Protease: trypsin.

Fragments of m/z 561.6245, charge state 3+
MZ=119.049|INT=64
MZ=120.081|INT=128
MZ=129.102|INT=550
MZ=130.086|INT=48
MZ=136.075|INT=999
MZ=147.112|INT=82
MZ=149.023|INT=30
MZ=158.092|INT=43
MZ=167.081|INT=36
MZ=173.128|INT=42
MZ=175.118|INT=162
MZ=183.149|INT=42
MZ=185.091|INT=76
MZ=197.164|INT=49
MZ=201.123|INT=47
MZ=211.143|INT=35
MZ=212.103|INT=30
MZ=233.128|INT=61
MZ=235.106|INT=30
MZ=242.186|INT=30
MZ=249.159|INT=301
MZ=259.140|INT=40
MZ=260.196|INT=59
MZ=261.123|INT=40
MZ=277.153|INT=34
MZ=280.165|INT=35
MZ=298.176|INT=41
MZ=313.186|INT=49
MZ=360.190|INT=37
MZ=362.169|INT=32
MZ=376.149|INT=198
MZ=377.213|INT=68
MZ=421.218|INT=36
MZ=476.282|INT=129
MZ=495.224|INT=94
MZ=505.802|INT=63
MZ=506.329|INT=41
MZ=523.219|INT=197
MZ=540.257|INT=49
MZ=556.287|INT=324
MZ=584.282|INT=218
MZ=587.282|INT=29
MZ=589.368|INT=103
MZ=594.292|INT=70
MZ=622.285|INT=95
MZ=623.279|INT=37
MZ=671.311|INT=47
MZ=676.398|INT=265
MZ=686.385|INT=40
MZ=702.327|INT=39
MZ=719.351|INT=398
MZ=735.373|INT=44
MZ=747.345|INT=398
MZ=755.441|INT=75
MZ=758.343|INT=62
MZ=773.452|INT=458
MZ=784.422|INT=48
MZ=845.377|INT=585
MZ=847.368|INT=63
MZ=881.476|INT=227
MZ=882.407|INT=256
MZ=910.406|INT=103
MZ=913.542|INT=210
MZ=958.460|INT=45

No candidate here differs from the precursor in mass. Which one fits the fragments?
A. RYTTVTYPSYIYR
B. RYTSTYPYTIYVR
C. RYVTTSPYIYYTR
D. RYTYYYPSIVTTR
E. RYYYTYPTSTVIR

Candidate D.

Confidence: secure, 99%
Marked peaks: 136.075 -> imm. Y | 158.092 -> y1-NH3 | 175.118 -> y1 | 259.140 -> y2-NH3 | 280.165 -> int(PSI-H2O) | 298.176 -> int(PSI) | 360.190 -> y3-NH3 | 377.213 -> y3 | 421.218 -> b3 | 476.282 -> y4 | 495.224 -> b7-H2O(2+) | 556.287 -> a4 | 584.282 -> b4 | 589.368 -> y5 | 676.398 -> y6 | 719.351 -> a5 | 747.345 -> b5 | 755.441 -> y7-H2O | 773.452 -> y7 | 882.407 -> a6 | 910.406 -> b6